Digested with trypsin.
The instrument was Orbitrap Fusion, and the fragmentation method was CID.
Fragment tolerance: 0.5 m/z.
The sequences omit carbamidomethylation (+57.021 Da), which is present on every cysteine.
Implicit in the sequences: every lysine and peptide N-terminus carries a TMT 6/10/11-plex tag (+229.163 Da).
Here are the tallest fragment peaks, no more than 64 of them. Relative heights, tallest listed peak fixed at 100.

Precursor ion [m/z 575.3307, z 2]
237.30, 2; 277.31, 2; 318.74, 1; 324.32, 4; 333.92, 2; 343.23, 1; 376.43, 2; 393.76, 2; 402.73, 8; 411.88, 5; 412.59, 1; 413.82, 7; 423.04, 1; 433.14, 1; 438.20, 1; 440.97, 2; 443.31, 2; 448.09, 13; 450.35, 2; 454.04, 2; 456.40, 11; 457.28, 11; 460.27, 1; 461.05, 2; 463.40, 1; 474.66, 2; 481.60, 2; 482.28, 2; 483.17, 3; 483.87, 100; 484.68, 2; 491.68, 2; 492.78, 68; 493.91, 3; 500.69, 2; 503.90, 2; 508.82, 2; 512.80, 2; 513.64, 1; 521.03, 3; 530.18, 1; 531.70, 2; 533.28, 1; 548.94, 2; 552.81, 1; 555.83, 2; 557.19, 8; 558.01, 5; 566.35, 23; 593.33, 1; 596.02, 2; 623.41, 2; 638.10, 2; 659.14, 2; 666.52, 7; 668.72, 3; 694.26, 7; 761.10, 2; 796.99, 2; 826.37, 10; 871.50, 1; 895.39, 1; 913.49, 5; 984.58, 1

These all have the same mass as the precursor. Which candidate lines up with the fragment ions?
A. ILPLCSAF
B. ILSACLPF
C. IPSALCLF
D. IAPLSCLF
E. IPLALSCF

A = ILPLCSAF. Matching b and y ions: 10 for A, 5 for B, 4 for C, 4 for D and 2 for E.

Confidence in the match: 99%
Matched peaks:
| m/z | ion |
|---|---|
| 237.30 | y2 |
| 324.32 | y3 |
| 456.40 | b2 |
| 483.87 | y4 |
| 484.68 | y4+i |
| 566.35 | precursor-18^2 |
| 666.52 | b4 |
| 694.26 | y6 |
| 826.37 | b5 |
| 913.49 | b6 |